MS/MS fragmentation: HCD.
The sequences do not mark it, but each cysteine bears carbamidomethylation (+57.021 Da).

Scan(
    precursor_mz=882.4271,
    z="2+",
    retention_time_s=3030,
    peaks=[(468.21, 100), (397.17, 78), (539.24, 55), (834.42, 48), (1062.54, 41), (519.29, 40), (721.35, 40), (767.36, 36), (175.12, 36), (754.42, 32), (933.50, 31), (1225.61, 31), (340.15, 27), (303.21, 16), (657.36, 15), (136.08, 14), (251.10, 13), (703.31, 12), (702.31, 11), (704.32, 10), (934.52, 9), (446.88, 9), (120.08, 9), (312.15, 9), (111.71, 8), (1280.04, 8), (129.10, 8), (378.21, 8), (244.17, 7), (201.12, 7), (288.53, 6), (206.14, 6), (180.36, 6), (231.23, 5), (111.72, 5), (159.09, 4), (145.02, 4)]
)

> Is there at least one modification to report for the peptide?
Yes, this peptide carries cyclisation to pyroglutamate on the N-terminus.

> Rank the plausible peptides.
(-17.03)-QDLGAAYEVLSDSEKR - high, 99%

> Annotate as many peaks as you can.
ion	m/z
imm Y	136.08
y1+	175.12
int(LS)	201.12
y2+	303.21
a3+	312.15
b3+	340.15
b4+	397.17
b5+	468.21
y4+	519.29
b6+	539.24
b7+	702.31
y6-NH3+	704.32
y6+	721.35
y7+	834.42
y8+	933.50
y9+	1062.54
y10+	1225.61